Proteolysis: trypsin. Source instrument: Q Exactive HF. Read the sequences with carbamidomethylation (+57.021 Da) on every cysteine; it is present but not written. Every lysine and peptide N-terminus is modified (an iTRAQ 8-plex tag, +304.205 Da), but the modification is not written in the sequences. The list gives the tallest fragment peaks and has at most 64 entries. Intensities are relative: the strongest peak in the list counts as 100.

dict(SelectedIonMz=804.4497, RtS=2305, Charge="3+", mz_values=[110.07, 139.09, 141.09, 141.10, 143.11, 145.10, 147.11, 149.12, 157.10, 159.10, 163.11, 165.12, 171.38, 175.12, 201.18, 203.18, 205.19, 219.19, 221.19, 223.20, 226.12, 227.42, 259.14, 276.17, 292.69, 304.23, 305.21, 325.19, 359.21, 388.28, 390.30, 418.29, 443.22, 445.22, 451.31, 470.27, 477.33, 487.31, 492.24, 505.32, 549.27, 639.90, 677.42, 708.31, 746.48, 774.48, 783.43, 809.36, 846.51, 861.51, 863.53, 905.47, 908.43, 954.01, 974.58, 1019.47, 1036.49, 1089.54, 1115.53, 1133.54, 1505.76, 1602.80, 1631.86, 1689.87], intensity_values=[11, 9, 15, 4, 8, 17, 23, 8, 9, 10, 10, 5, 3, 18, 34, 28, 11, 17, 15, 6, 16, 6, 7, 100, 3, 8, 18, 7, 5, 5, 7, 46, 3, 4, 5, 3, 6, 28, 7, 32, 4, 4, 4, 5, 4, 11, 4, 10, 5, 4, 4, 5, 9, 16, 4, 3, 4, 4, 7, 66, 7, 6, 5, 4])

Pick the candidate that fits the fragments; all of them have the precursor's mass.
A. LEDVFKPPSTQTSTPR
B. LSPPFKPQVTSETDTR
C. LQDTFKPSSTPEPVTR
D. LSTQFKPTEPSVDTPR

Best fit: B
Counting the matched b and y ions gives 2 for A, 15 for B, 3 for C and 4 for D.

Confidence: 0.99
Peak assignments:
mz,ion
175.12,y1+
226.12,internal PQ
259.14,y2-NH3+
276.17,y2+
325.19,internal PQV
390.30,a1+
418.29,b1+
477.33,a2+
487.31,b2-H2O+
492.24,y4+
505.32,b2+
639.90,b6++
677.42,internal PFK
708.31,y6+
774.48,internal PPFK
783.43,y11++
809.36,y7+
846.51,b5+
905.47,y13++
908.43,y8+
954.01,y14++
1019.47,y9-NH3+
1036.49,y9+
1115.53,y10-H2O+
1133.54,y10+